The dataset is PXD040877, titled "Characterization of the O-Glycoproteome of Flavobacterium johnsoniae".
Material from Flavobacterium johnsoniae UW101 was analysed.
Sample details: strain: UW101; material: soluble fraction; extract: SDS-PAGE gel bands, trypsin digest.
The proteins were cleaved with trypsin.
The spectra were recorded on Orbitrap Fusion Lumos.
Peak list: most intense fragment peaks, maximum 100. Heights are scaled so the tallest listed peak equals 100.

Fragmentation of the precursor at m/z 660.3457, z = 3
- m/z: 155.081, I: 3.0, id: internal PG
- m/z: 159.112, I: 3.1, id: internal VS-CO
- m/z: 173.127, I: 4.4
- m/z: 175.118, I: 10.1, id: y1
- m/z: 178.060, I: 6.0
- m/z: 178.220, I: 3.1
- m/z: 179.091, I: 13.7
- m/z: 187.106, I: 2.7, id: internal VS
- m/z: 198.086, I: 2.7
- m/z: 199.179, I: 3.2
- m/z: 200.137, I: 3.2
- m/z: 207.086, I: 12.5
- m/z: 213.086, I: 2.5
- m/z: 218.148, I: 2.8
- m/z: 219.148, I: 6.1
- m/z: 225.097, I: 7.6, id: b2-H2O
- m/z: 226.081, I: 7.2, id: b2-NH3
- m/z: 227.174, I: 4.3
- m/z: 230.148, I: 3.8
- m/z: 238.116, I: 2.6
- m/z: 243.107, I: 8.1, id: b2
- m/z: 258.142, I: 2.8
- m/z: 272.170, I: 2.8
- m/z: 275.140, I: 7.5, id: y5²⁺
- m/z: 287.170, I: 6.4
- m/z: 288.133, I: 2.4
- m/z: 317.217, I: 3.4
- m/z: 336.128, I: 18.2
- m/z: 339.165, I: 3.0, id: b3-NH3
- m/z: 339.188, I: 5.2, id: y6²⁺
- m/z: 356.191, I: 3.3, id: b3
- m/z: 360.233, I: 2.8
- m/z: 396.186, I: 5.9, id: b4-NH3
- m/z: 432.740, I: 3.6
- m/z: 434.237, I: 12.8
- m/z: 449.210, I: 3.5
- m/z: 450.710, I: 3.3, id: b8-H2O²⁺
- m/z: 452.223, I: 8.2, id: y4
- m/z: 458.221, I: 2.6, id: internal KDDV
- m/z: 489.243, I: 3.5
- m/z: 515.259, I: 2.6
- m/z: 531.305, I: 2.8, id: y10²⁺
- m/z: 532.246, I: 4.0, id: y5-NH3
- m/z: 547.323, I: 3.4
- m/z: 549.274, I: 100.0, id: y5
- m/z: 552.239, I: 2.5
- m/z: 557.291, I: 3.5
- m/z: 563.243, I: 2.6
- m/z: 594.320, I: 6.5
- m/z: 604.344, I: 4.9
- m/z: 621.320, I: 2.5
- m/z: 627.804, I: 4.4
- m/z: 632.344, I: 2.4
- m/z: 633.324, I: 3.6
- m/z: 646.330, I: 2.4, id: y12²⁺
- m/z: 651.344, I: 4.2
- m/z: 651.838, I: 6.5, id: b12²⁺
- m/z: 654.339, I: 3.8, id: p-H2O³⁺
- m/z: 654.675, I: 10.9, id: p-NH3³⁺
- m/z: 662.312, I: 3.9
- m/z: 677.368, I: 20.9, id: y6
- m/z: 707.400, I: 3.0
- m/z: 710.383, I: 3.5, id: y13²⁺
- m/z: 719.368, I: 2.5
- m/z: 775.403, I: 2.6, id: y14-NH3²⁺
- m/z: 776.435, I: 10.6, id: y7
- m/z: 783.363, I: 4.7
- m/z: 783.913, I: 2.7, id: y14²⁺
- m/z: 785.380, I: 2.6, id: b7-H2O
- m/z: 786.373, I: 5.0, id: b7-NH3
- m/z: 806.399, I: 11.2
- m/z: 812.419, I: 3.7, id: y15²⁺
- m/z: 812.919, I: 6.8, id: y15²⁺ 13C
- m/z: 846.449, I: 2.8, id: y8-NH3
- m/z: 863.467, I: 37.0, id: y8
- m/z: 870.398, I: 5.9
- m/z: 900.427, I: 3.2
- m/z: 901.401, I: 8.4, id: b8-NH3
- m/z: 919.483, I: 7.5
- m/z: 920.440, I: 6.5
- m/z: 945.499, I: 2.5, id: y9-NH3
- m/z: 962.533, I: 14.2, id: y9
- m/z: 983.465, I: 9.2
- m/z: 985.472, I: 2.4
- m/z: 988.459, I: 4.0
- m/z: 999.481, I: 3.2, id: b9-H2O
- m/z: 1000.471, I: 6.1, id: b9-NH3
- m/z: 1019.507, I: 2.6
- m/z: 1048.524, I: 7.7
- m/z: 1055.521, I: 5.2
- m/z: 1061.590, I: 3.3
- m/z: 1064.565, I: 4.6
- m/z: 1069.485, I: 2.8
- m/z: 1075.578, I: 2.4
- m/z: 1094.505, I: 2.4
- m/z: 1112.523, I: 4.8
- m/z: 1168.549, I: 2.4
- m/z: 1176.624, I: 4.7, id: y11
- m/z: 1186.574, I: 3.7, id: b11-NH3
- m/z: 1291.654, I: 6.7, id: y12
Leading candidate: QNLGFKDDVVSVKPGYGR
Confidence in the match: 99%
Modifications: none
Monoisotopic mass: 1978.0272 Da
Precursor error: -6.0 ppm
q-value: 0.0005
Neutral mass: 1978.015 Da
Peptide ends: one end was not made by the enzyme